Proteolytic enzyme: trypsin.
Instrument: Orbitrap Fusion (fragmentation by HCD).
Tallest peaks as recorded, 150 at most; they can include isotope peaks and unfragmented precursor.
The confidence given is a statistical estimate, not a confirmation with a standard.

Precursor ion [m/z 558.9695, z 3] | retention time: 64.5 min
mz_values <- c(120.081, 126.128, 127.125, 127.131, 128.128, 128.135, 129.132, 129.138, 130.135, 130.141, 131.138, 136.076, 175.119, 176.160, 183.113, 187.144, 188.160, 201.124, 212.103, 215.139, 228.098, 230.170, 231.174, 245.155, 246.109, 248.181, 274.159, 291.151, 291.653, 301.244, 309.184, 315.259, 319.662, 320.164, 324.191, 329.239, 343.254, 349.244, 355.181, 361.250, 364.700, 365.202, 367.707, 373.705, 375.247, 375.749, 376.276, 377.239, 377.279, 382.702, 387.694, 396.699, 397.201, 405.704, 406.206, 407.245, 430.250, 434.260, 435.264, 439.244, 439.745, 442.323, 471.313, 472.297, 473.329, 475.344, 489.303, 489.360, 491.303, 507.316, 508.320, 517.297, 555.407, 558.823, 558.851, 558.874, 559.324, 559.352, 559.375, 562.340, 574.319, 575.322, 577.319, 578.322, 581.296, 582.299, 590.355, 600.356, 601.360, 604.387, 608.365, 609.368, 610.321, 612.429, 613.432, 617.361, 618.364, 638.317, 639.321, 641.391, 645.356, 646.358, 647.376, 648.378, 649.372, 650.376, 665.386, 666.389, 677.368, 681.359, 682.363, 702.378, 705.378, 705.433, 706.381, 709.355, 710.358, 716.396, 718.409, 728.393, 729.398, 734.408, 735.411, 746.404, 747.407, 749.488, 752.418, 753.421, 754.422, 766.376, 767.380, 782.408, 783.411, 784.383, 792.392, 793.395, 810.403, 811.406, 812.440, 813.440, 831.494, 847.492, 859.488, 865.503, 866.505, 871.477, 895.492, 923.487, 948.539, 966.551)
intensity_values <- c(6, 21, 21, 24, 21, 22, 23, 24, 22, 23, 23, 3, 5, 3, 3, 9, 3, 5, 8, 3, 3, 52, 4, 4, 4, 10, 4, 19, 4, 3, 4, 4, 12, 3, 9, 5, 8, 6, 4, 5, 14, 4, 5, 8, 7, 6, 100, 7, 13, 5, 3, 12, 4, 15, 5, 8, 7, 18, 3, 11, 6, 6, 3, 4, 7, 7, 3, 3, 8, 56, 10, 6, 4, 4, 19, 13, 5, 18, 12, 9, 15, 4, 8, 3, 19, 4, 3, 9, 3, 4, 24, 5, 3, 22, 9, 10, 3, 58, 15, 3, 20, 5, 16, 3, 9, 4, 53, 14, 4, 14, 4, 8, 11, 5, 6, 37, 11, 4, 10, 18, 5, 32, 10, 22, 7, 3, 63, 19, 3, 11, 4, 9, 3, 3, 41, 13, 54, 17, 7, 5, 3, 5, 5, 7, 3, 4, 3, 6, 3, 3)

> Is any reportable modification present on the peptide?
Yes; a TMT 6/10/11-plex tag on the N-terminus, oxidation on M3 and a TMT 6/10/11-plex tag on K12.

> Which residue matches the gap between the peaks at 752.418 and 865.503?
They sit 113.085 apart, and that matches leucine or isoleucine (L/I) (residue mass 113.084).

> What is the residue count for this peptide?
Number of residues: 12.

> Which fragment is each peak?
* 376.276 = y1 +K[TMT6plex]
* 507.316 = y2 +M
* 608.365 = y3 +T
* 665.386 = y4 +G
* 752.418 = y5 +S
* 865.503 = y6 +L
* 966.551 = y7 +T
* 377.239 = b1 +[TMT6plex]-F
* 434.260 = b2 +G
* 581.296 = b3 +M[Oxidation]
* 638.317 = b4 +G
* 709.355 = b5 +A
* 810.403 = b6 +T
* 923.487 = b7 +L
* 489.303 = y2-H2O
* 590.355 = y3-H2O
* 647.376 = y4-H2O
* 324.191 = y4-H2O(2+)
* 734.408 = y5-H2O
* 367.707 = y5-H2O(2+)
* 847.492 = y6-H2O
* 948.539 = y7-H2O
* 517.297 = b3-CH4SO
* 574.319 = b4-CH4SO
* 645.356 = b5-CH4SO
* 746.404 = b6-CH4SO
* 792.392 = b6-H2O
* 859.488 = b7-CH4SO
* 349.244 = a1
* 610.321 = a4
* 681.359 = a5
* 782.408 = a6
* 895.492 = a7
* 183.113 = internal LS-H2O
* 187.144 = internal TL-CO
* 201.124 = internal LS
* 215.139 = internal TL
* 228.098 = internal SGT-H2O
* 246.109 = internal SGT
* 120.081 = immonium F
* 230.170 = whole tag
* 126.128 = reporter ion
* 127.125 = reporter ion
* 127.131 = reporter ion
* 128.128 = reporter ion
* 128.135 = reporter ion
* 129.132 = reporter ion
* 129.138 = reporter ion
* 130.135 = reporter ion
* 130.141 = reporter ion
* 131.138 = reporter ion
* 231.174 = whole tag M+1
* 377.279 = y1 M+1
* 435.264 = b2 M+1
* 508.320 = y2 M+1
* 575.322 = b4-CH4SO M+1
* 582.299 = b3 M+1
* 609.368 = y3 M+1
* 639.321 = b4 M+1
* 646.358 = b5-CH4SO M+1
* 648.378 = y4-H2O M+1
* 666.389 = y4 M+1
* 682.363 = a5 M+1
* 710.358 = b5 M+1
* 735.411 = y5-H2O M+1
* 747.407 = b6-CH4SO M+1
* 753.421 = y5 M+1
* 754.422 = y5 M+2
* 783.411 = a6 M+1
* 793.395 = b6-H2O M+1
* 811.406 = b6 M+1
* 866.505 = y6 M+1

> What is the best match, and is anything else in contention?
[TMT6plex]-FGM[Oxidation]GATLSGTMK[TMT6plex] [high]

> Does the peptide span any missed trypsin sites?
No site was missed.

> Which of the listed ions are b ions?
b1, b2, b3, b4, b5, b6 and b7.

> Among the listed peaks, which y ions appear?
y1, y2, y3, y4, y5, y6 and y7.

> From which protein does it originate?
Very long-chain specific acyl-CoA dehydrogenase, mitochondrial (CG7461-RB, C9QPI7), residues 332 to 343; it is shared, with other genes numbering 1.